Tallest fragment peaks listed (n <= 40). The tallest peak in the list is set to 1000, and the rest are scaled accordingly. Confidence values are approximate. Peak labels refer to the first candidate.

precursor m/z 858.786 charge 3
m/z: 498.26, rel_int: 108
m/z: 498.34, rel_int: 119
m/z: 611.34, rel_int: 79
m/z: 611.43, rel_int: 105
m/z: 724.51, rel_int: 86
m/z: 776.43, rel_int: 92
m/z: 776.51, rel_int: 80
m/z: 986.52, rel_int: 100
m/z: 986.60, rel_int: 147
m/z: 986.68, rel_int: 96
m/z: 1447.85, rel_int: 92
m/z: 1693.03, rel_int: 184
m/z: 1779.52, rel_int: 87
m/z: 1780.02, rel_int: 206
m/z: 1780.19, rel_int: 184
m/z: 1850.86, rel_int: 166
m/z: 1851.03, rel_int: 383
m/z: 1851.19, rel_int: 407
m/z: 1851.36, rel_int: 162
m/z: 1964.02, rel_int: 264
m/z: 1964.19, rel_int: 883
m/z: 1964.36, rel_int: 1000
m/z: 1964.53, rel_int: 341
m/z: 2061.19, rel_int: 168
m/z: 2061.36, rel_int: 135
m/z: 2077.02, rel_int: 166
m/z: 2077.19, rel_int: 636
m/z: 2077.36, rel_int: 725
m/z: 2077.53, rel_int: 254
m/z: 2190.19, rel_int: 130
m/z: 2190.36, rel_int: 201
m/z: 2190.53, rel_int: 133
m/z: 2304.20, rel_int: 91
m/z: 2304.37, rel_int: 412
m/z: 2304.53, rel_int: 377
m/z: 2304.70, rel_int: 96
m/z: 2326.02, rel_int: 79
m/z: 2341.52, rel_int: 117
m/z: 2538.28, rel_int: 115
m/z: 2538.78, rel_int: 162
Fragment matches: 498.34 b4; 611.43 b5; 724.51 y13++ or b6; 776.43 y7; 986.60 y9; 1447.85 y13; 1693.03 y16; 1780.02 y17; 1851.19 y18; 1964.36 y19; 2077.36 y20; 2190.36 y21; 2304.37 y22
Sequence: (+57.02)-VNNLIIASGSTPNHLPLPGFDQGR
Est. probability: 30%
Other contenders: none of these, probability 70%
Observed mass: 2573.336 Da

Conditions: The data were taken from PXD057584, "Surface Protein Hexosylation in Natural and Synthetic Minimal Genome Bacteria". The study covers Mycoplasmoides genitalium G37 and Mycoplasma mycoides subsp. capri str. GM12. Sample details: strain: JCVI-Syn3A; material: membrane-enriched cell fraction; genotype: synthetic minimal genome; medium: SP4 medium with 3 mg/mL maltose; time: stationary phase; extract: trypsin/Lys-C digest, C18 cleanup. Proteins were subjected to digestion with trypsin. Which instrument? LTQ Orbitrap Velos Pro. MS2 resolution: low (0.5 m/z tolerance).